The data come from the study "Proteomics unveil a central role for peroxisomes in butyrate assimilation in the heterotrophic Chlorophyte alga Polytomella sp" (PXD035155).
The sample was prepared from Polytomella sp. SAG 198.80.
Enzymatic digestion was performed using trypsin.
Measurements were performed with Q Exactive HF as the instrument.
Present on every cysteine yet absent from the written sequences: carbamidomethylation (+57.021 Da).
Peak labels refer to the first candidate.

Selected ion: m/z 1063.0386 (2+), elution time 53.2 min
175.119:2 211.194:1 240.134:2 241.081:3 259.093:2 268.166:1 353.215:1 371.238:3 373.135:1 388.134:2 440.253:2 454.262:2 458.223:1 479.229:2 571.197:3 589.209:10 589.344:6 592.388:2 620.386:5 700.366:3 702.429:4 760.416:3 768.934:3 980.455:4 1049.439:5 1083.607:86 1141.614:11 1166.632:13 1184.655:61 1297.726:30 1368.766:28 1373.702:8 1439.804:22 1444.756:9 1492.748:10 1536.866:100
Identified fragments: y14+ = 1536.866, y9+ = 1083.607, y10+ = 1184.655, y11+ = 1297.726, y12+ = 1368.766, y13+ = 1439.804, y10-H2O+ = 1166.632, b5+ = 589.209, y5+ = 589.344, y6+ = 702.429, y3+ = 371.238, b5-H2O+ = 571.197, y14++ = 768.934, y14-NH3++ = 760.416, b2-H2O+ = 241.081, b3+ = 388.134, b2+ = 259.093, internal PAAIT = 454.262, y1+ = 175.119, internal PAA = 240.134, internal EEN = 373.135, internal PAAI = 353.215
Candidate: [Acetyl]-SEENSPAAITPFHLAFPVR - 99%
Modified residues: acetylation on the N-terminus
Calculated monoisotopic mass: 2124.0640 Da
Error: -0.6 ppm
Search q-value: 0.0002
Protein: VOC domain-containing protein (PPAR00522_LOCUS1553, A0A7S0UNN6)
Observed mass: 2124.063 Da
Order taken from the database: S1-E2, N4-S5, P11-H13, A15-F16, P17-V18